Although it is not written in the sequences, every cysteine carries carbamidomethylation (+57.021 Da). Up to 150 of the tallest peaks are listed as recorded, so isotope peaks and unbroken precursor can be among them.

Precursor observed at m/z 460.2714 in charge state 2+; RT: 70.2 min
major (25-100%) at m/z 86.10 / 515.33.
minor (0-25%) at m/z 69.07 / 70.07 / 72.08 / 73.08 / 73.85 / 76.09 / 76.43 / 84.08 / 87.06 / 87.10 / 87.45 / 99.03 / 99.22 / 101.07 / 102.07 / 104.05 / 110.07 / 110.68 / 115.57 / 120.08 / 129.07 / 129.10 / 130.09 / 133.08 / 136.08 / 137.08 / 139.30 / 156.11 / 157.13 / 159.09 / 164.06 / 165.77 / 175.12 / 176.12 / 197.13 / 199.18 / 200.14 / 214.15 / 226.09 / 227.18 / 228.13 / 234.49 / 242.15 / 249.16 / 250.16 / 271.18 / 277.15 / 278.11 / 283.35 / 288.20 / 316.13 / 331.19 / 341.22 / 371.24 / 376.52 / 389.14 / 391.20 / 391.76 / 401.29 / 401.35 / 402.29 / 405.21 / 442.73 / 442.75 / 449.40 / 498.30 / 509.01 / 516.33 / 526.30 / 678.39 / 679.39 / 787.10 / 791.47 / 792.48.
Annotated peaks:
immonium L/I	86.10
immonium N	87.06
immonium L/I isotope	87.10
a2	101.07
a2 isotope	102.07
b2	129.07
immonium Y	136.08
immonium Y isotope	137.08
y1	175.12
y1 isotope	176.12
internal-II-CO	199.18
internal-NI-CO	200.14
a3	214.15
internal-II	227.18
internal-NI	228.13
b3	242.15
internal-LY-CO	249.16
internal-LY-CO isotope	250.16
y2-NH3	271.18
internal-LY	277.15
internal-YN	278.11
y2	288.20
y5-NH3 2+	331.19
internal-NII	341.22
internal-LYN	391.20
y3	401.29
y3 isotope	402.29
b4	405.21
y4-NH3	498.30
y4	515.33
y4 isotope	516.33
y5	678.39
y5 isotope	679.39
y6	791.47
y6 isotope	792.48
Match: GALYNIIR - 99%
Modifications: none
Calculated mass: 918.5287 Da
Error: -0.5 ppm
Share of listed intensity explained: 83%
Bonds covered: 6 of 7
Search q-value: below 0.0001
Residues the ladder does not order: G1-A2

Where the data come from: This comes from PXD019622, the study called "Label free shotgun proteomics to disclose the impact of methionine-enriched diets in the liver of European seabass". Organism of origin: Dicentrarchus labrax. Sample conditions: material: liver; time: 85 days of feeding. Digested with trypsin. Acquisition was done on Q Exactive.